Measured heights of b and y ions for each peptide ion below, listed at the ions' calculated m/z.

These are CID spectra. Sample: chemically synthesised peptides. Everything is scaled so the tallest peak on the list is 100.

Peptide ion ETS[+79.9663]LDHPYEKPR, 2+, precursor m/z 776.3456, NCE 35
272.172 10 y2
382.137 1 b6++
395.216 11 y6++
398.096 4 b3
400.267 18 y3
463.746 100 y7++
511.180 3 b4
512.195 2 b8++
521.259 15 y8++
529.309 9 y4
577.801 29 y9++
626.207 19 b5
640.763 5 b10++
661.300 19 y10++
689.290 4 b11++
692.373 12 y5
711.824 38 y11++
763.266 1 b6
789.425 58 y6
860.319 1 b7
926.484 55 y7
1023.382 3 b8
1041.511 6 y8
1152.425 2 b9
1154.595 3 y9
1280.520 2 b10
1377.572 3 b11

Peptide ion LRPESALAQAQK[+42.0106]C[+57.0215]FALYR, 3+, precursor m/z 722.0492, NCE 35
270.192 4 b2
327.682 1 b6++
338.182 37 y2
367.245 1 b3
384.224 4 b7++
415.205 5 y6++
419.743 11 b8++
451.266 37 y3
483.772 19 b9++
496.288 4 b4
500.258 12 y7++
519.291 31 b10++
522.303 24 y4
564.287 13 y8++
583.320 25 b5
599.805 24 y9++
654.357 11 b6
663.835 9 y10++
668.373 73 b12++
669.372 29 y5
699.353 15 y11++
748.388 19 b13++
755.895 4 y12++
767.441 18 b7
821.922 30 b14++
829.403 53 y6
834.930 4 y14++
838.478 16 b8
857.441 63 b15++
913.983 100 b16++
947.978 7 y16++
966.537 19 b9
995.514 67 b17++
999.508 29 y7
1026.028 2 y17++
1037.574 10 b10
1127.567 23 y8
1165.632 4 b11
1198.604 12 y9
1326.662 3 y10
1335.738 2 b12
1397.699 1 y11

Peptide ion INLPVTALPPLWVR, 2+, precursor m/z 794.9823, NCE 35
228.134 2 b2
341.218 4 b3
460.267 2 y3
537.340 2 b5
624.877 17 y11++
638.387 3 b6
670.404 3 y5
681.419 13 y12++
709.424 16 b7
767.456 100 y6
822.508 43 b8
880.540 21 y7
919.561 2 b9
951.577 8 y8
1052.625 12 y9
1129.698 2 b11
1151.693 2 y10
1248.746 18 y11
1315.777 2 b12
1361.830 1 y12
1414.846 1 b13

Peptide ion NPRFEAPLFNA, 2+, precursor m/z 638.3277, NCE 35
204.098 9 y2
351.166 11 y3
358.180 2 b6++
368.204 4 b3
406.706 2 b7++
463.248 4 b8++
464.250 2 y4
515.273 4 b4
536.782 51 b9++
561.303 91 y5
581.306 6 y10++
593.804 88 b10++
632.340 5 y6
644.315 13 b5
715.352 100 b6
761.383 1 y7
812.405 3 b7
908.451 5 y8
925.489 31 b8
1072.557 43 b9

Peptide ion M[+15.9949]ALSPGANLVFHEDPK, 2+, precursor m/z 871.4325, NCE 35
244.166 3 y2
332.164 4 b3
359.193 2 y3
419.196 6 b4
488.235 2 y4
625.294 8 y5
627.819 1 b12++
644.307 3 b7
662.338 11 y12++
705.854 11 y13++
749.853 6 b14++
758.350 4 b8
762.396 7 y14++
772.362 12 y6
798.380 1 b15++
970.503 4 b10
984.515 3 y8
1098.558 5 y9
1117.571 4 b11
1169.595 2 y10
1226.616 3 y11
1254.630 5 b12
1323.669 49 y12
1383.673 3 b13
1410.701 16 y13
1498.699 100 b14
1523.785 1 y14

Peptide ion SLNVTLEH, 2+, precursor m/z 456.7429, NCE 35
156.077 18 y1
201.123 32 b2
285.119 6 y2
299.663 5 y5++
315.166 9 b3
356.685 13 y6++
398.203 12 y3
413.227 8 y7++
414.235 27 b4
499.251 43 y4
515.282 4 b5
598.320 21 y5
628.366 5 b6
712.362 100 y6
757.409 5 b7

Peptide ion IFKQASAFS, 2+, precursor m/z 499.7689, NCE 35
253.118 39 y2
259.160 2 b4++
261.160 29 b2
294.679 2 b5++
324.155 6 y3
373.713 4 b7++
389.255 4 b3
411.187 23 y4
443.227 19 y8++
447.248 88 b8++
482.225 57 y5
517.313 7 b4
588.350 32 b5
610.283 9 y6
675.382 15 b6
738.378 100 y7
746.420 46 b7
885.446 21 y8
893.488 15 b8

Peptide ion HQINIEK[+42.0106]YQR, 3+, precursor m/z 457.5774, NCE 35
175.119 22 y1
190.108 1 b3++
233.624 9 y3++
247.130 8 b4++
266.125 2 b2
303.178 47 y2
303.672 12 b5++
318.677 29 y4++
368.193 74 b6++
379.209 15 b3
383.198 26 y5++
439.740 62 y6++
453.246 2 b7++
466.241 100 y3
493.252 74 b4
496.762 2 y7++
534.777 37 b8++
598.807 29 b9++
606.336 61 b5
617.333 1 y9++
636.346 100 y4
735.378 21 b6
765.389 26 y5
878.473 2 y6
905.484 15 b7

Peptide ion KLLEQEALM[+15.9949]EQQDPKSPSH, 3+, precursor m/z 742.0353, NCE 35
242.186 2 b2
243.109 5 y2
326.674 53 y6++
340.162 16 y3
355.270 7 b3
384.188 2 y7++
427.194 20 y4
448.217 5 y8++
484.313 9 b4
512.246 5 y9++
536.789 5 b9++
555.289 7 y5
576.768 7 y10++
601.310 4 b10++
612.372 7 b5
650.285 15 y11++
652.341 100 y6
665.340 5 b11++
706.827 5 y12++
729.369 5 b12++
767.368 18 y7
786.882 24 b13++
806.867 11 y14++
812.451 15 b7
870.896 13 y15++
895.427 9 y8
899.456 5 b15++
925.535 35 b8
935.418 16 y16++
942.972 22 b16++
991.960 47 y17++
1023.485 4 y9
1035.015 64 b18++
1048.502 35 y18++
1072.571 15 b9
1152.528 5 y10
1201.613 13 b10
1329.672 7 b11
1457.730 4 b12
1572.757 31 b13